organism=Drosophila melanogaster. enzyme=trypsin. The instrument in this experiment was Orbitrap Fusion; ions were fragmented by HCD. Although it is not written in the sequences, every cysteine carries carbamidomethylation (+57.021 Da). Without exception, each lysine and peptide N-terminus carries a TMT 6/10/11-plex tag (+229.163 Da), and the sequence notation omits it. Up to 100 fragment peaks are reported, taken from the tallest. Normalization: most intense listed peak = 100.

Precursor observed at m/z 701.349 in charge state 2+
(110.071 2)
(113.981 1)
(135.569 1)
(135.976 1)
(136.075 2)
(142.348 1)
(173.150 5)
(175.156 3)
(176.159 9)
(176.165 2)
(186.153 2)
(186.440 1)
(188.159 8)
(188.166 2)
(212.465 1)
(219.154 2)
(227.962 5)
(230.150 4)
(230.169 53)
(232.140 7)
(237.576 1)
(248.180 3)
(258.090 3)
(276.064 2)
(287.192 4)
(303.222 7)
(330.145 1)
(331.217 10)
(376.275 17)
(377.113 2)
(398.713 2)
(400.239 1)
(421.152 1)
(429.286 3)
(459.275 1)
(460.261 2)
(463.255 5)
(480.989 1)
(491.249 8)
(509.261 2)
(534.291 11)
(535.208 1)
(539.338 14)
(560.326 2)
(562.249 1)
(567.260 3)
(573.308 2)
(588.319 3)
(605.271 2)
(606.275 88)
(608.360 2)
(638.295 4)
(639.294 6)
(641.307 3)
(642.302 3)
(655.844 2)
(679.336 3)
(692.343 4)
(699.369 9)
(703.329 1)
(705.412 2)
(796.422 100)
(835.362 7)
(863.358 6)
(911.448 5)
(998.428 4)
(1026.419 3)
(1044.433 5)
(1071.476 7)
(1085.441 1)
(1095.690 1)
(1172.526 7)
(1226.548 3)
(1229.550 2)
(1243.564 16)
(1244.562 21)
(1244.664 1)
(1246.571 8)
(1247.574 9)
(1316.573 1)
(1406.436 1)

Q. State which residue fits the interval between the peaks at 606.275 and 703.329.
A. The gap equals 97.054 and corresponds to proline (P), which has a residue mass of 97.053.

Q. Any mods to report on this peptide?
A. None to report.

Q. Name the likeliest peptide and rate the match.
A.
1) TCDPCYK: almost certain

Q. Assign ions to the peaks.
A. 136.08: imm Y, 230.17: whole tag, 258.09: internal PC, 276.06: internal CD, 303.22: a1, 331.22: b1, 376.28: y1, 398.71: y4++, 421.15: internal PCY, 463.26: a2, 491.25: b2, 539.34: y2, 606.28: b3, 692.34: parent-H2O++, 699.37: y3, 703.33: b4, 796.42: y4, 835.36: a5, 863.36: b5, 911.45: y5, 998.43: a6, 1026.42: b6, 1071.48: y6

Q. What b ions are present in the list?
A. b1, b2, b3, b4, b5 and b6.

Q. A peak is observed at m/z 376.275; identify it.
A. The peak at m/z 376.275 is y1: the last residue (K), charge 1+.

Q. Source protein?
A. LD41958p (Wdfy2, Q9VKW1), residues 351 to 357.

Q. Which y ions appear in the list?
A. y1, y2, y3, y4, y5 and y6.